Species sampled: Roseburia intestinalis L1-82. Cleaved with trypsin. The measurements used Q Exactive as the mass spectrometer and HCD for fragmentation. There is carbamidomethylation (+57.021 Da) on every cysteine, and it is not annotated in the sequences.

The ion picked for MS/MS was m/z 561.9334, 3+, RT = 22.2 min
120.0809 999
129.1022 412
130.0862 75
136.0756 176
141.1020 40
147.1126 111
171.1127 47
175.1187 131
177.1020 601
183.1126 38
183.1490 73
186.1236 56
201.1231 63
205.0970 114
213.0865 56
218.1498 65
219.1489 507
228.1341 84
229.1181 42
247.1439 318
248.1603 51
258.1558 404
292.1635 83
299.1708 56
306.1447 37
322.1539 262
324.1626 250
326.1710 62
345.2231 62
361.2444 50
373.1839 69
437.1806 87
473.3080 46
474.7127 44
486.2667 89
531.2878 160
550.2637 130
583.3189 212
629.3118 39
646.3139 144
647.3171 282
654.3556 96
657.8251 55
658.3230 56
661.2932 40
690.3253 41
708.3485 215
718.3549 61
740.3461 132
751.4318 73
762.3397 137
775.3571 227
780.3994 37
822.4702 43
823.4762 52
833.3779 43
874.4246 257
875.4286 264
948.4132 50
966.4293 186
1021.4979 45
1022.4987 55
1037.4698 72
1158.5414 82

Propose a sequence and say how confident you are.
GFTYREPDAPLDM(+15.99)R - 0.99

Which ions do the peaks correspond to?
120.0809 [imm. F]; 136.0756 [imm. Y]; 175.1187 [y(1)]; 177.1020 [a(2)]; 201.1231 [int. LD-CO]; 205.0970 [b(2)]; 213.0865 [int. PD]; 229.1181 [int. LD]; 258.1558 [y(2)-CH4SO]; 292.1635 [y(5)-CH4SO^2]; 306.1447 [b(3)]; 322.1539 [y(2)]; 324.1626 [y(5)^2]; 326.1710 [int. PLD]; 373.1839 [y(3)-CH4SO]; 437.1806 [y(3)]; 474.7127 [b(8)-H2O^2]; 486.2667 [y(4)-CH4SO]; 550.2637 [y(4)]; 583.3189 [y(5)-CH4SO]; 629.3118 [y(5)-H2O]; 647.3171 [y(5)]; 654.3556 [y(6)-CH4SO]; 708.3485 [y(12)-CH4SO^2]; 718.3549 [y(6)]; 740.3461 [y(12)^2]; 833.3779 [y(7)]; 948.4132 [b(8)-H2O]; 966.4293 [b(8)]; 1037.4698 [b(9)]

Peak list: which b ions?
b2, b3, b8 and b9.

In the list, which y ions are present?
y1, y2, y3, y4, y5, y6, y7 and y12.